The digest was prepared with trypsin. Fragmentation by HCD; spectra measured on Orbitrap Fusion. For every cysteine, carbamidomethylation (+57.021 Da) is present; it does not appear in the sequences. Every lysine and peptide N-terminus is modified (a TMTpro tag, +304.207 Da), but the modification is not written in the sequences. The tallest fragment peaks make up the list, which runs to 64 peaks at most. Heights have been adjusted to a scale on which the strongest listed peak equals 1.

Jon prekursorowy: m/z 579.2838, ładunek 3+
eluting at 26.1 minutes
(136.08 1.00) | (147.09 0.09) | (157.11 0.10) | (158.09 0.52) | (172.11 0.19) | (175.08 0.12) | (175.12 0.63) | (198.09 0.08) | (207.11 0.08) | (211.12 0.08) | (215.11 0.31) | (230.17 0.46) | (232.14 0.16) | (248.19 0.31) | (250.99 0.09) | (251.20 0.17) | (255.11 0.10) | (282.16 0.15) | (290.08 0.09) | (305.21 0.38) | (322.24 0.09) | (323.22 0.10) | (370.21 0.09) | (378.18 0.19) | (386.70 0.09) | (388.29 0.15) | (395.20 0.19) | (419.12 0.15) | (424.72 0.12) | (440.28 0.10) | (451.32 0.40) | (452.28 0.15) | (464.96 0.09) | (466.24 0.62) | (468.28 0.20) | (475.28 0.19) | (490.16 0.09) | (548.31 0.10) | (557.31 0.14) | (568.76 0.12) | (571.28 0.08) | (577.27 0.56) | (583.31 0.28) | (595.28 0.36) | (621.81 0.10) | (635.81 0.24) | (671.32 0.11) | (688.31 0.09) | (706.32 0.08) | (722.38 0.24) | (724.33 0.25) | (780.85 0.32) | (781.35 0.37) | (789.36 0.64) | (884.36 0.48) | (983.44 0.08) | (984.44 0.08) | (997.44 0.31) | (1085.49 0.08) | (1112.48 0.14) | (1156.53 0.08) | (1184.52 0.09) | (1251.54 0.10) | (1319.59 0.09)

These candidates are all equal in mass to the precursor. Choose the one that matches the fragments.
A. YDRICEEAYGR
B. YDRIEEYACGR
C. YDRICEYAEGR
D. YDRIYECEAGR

YDRICEEAYGR, candidate A.

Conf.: 99%
Identified fragments: immonium Y 136.08, y(1)-H2O 157.11, y(1)-NH3 158.09, y(1) 175.12, y(2)-NH3 215.11, y(2) 232.14, internal CE 290.08, cleaved tag 305.21, b(3)²⁺ 370.21, y(3)-NH3 378.18, y(3) 395.20, internal CEE 419.12, a(1) 440.28, y(4) 466.24, b(1) 468.28, internal CEEA 490.16, y(9)-NH3²⁺ 568.76, b(6)²⁺ 571.28, y(9)²⁺ 577.27, b(2) 583.31, y(5) 595.28, b(7)²⁺ 635.81, b(8)²⁺ 671.32, y(6)-H2O 706.32, b(3)-NH3 722.38, y(6) 724.33, y(7) 884.36, y(8) 997.44, y(10)-NH3 1251.54